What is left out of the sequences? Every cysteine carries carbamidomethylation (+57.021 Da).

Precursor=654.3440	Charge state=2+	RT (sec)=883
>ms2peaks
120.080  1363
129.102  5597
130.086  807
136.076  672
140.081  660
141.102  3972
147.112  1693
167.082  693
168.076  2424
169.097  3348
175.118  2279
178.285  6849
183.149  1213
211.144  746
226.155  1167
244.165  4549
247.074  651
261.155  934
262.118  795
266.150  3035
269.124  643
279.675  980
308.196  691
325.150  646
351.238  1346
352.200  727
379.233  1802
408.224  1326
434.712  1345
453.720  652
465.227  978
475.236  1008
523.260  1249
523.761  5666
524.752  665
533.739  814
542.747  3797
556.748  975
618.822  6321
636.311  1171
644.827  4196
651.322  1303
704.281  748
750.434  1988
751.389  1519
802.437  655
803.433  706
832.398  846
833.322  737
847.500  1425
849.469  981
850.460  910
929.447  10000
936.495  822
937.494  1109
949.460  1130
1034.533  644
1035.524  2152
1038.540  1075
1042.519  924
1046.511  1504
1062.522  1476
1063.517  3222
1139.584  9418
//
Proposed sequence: APPLPSSSMAPPR
Estimated confidence: near certain
Could also be: none in contention
Modifications: none
Bond coverage: 6 of 12
Source protein: Isoform D of Cytosolic acyl coenzyme A thioester hydrolase (Acot7, Q91V12-4)
Species: Mus musculus
Measured neutral mass: 1306.673 Da
Order not shown by the fragments: S6-P12
Peak labels:
mz,ion
175.118,y1
832.398,y8
929.447,y9
465.227,y9++
1139.584,y11
618.822,y12++
169.097,b2
266.150,b3
379.233,b4
352.200,y3-NH3
141.102,a2
351.238,a4
308.196,int(PPL)

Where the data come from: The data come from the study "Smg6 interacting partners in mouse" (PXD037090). The sample under study is from Mus musculus. Sample details: material: chromatoid body from testis; genotype: Smg6 germ-cell conditional knockout (Ngn3-Cre); extract: DDX4 immunoprecipitation (chromatoid body isolation). Protein cleavage by trypsin. Instrument: LTQ Orbitrap Elite; fragmentation: HCD.